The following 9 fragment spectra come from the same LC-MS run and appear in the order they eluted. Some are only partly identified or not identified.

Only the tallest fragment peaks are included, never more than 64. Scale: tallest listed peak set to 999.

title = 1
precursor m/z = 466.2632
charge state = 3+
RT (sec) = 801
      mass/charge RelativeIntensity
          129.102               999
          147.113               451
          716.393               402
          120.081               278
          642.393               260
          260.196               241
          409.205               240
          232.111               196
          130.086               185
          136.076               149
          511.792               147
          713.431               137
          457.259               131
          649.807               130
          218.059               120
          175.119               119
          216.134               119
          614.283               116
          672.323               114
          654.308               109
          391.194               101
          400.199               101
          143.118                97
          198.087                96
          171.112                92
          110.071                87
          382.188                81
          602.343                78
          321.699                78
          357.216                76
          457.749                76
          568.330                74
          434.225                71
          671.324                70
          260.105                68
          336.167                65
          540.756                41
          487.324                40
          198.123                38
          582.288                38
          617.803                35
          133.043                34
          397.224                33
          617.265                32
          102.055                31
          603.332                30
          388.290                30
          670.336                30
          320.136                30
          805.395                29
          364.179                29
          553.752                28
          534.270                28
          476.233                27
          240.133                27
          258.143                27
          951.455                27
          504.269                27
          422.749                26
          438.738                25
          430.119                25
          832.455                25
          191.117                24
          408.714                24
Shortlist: no reliable match

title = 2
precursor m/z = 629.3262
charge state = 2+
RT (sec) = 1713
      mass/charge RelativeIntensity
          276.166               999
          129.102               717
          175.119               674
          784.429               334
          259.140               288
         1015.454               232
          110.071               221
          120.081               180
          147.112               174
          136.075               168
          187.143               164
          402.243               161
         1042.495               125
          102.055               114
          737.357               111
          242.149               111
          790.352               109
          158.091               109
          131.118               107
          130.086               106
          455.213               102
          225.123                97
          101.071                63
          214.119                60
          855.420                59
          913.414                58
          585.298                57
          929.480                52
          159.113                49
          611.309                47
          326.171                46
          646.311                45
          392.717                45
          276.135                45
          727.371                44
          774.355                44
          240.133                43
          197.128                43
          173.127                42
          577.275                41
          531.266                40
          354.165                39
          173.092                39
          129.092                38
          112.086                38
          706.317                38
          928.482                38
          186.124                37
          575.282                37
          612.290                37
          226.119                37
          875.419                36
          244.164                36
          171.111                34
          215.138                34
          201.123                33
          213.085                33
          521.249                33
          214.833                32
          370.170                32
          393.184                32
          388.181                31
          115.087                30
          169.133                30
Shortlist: no reliable match

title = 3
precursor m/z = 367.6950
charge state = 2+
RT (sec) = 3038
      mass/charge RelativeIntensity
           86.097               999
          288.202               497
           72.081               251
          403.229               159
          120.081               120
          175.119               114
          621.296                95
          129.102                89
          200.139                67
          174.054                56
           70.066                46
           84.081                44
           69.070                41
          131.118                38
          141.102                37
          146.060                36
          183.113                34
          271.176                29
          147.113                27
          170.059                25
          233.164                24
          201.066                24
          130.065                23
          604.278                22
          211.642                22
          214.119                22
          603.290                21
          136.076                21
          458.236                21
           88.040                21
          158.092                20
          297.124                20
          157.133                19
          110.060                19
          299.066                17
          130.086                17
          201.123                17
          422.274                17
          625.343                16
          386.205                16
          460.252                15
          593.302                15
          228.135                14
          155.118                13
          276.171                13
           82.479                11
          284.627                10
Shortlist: unassigned

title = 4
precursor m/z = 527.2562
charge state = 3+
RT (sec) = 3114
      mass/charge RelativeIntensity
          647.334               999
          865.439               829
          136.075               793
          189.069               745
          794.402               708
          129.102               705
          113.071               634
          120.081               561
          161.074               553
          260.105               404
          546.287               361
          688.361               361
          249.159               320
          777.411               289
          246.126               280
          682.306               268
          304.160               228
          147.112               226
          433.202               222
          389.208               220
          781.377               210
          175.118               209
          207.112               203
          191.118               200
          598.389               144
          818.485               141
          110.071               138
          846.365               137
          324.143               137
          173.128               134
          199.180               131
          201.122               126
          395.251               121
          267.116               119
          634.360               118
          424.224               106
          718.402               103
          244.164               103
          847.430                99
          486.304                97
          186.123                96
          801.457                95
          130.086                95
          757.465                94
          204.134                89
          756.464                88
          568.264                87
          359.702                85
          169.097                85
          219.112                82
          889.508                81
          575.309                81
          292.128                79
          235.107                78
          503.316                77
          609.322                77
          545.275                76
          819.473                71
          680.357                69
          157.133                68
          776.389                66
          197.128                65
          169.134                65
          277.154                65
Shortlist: unknown
Several fragments fit a peptide of similar m/z: HWPFNVISDGGKPK, 3+, precursor 527.94. Ions: y1 147.112, y2 244.164, b2 324.143, y5 486.304, b4 568.264, b5 682.306, y7 688.361, b6 781.377

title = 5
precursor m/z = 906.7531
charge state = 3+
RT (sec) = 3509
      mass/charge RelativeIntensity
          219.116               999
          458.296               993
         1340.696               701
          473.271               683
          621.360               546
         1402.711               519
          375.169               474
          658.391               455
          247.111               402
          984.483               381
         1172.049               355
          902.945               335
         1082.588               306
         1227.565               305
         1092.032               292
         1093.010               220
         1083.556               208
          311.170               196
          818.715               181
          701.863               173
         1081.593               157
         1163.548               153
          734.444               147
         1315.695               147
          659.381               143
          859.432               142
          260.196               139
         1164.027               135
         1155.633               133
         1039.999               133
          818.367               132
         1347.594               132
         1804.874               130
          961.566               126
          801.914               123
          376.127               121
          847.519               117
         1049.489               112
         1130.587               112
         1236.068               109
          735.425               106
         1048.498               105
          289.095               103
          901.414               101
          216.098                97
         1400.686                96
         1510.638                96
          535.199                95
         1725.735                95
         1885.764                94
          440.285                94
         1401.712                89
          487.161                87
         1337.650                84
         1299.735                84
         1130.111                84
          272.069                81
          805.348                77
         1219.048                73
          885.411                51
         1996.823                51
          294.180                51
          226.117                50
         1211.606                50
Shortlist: no peptide assigned
Several fragments fit a peptide of similar m/z: M(+15.99)VQC(+57.02)SQYSDSISC(+57.02)GHNIIYPTLK, 3+, precursor 906.41. Ions: b2 247.111, y2 260.196, b3 375.169, y4 458.296, b4 535.199, y5 621.360, y6 734.444, y8 961.566, y12 1402.711

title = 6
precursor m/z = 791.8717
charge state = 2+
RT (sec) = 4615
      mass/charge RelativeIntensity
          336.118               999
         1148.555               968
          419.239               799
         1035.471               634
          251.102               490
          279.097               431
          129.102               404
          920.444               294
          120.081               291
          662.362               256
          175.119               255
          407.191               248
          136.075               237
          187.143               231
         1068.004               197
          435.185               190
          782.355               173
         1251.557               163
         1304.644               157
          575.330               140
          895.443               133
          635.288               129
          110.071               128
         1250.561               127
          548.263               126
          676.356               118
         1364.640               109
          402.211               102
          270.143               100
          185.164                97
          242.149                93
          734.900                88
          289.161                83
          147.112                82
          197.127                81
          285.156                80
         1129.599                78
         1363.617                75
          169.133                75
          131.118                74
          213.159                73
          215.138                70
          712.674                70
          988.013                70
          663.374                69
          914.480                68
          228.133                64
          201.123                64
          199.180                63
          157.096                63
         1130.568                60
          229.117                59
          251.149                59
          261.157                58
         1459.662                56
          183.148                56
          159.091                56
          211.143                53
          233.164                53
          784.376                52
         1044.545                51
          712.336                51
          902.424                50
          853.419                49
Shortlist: not identified

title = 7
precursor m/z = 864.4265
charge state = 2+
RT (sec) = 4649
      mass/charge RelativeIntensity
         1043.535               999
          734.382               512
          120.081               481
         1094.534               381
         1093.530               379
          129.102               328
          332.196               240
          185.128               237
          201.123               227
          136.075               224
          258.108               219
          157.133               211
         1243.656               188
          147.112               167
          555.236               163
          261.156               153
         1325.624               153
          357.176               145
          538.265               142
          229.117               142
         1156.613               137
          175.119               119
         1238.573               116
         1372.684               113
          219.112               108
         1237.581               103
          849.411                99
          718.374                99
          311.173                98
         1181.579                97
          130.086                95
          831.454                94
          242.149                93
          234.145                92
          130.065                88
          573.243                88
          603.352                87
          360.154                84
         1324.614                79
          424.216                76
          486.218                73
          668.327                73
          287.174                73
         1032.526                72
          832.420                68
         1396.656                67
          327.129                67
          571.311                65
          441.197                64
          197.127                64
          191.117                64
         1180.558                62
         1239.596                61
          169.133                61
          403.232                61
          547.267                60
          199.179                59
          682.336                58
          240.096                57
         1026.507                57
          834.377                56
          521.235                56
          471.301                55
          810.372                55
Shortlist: no peptide assigned
Several fragments fit a peptide of similar m/z: AIFASGSPFDPVNYGGK, 2+, precursor 863.93. Ions: y1 147.112, b2 185.128, y3 261.156, b3 332.196, b4 403.232, y4 424.216, y5 538.265, y7 734.382, y8 849.411, y10 1093.530, y11 1180.558, y12 1237.581, y13 1324.614

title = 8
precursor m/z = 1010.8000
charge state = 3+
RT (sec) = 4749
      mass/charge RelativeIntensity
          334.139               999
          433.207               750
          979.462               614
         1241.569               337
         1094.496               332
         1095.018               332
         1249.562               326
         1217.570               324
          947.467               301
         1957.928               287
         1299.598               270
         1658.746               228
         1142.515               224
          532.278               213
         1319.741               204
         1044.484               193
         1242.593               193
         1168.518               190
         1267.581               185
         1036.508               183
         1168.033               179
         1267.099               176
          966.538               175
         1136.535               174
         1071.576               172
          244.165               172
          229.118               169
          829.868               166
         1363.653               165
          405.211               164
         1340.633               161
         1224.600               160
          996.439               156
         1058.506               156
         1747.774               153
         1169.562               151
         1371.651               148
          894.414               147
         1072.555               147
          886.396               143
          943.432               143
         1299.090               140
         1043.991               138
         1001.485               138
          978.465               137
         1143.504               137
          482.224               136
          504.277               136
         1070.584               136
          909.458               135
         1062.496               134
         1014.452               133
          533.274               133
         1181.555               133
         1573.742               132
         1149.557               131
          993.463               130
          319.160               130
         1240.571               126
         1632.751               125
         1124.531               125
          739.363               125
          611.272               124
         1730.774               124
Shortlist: unidentified

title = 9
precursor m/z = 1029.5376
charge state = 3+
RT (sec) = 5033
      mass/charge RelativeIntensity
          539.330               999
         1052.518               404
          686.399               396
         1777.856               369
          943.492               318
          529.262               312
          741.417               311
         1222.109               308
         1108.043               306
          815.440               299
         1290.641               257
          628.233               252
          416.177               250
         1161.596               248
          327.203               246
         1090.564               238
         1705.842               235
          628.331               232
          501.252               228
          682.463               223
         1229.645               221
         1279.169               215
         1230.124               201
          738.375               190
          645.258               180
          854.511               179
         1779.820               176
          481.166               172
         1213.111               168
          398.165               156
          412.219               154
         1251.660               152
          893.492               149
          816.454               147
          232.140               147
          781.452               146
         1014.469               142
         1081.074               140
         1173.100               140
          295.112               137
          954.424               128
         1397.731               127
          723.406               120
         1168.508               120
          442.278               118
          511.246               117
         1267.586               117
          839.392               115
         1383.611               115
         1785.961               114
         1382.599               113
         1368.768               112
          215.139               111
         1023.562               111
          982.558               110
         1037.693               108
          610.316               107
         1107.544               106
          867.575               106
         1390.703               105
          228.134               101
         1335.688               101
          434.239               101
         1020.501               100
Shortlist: unassigned

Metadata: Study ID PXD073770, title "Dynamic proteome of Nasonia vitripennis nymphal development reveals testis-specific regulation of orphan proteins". Taxon: Nasonia vitripennis. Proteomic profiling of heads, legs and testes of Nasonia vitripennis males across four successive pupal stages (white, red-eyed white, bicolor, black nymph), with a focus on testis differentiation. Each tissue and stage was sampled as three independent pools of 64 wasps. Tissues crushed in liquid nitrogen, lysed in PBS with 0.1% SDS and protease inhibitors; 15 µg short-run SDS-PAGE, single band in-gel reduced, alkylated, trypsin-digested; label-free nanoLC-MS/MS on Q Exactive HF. The peptides result from digestion with trypsin. Measured on Q Exactive HF.